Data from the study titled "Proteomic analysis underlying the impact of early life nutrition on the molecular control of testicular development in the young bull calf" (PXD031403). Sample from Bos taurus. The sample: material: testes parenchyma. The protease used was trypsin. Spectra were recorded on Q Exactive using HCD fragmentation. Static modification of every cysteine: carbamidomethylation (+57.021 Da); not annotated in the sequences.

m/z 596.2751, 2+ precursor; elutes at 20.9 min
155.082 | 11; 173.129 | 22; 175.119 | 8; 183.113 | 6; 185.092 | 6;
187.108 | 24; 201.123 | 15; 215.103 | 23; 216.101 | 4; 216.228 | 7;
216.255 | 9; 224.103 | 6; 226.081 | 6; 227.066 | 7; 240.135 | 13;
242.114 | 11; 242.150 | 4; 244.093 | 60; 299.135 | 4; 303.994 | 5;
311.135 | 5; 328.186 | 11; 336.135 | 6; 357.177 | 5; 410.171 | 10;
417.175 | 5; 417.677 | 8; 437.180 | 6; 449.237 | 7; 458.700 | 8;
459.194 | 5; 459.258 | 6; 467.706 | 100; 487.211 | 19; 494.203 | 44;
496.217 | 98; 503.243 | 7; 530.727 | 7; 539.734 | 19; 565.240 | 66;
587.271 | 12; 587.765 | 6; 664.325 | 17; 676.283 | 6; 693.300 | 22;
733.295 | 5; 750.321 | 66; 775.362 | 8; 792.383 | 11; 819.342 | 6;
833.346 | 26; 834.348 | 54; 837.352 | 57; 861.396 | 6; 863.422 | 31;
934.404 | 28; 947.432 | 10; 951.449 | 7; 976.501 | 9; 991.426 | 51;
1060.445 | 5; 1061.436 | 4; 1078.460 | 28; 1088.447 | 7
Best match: no peptide assigned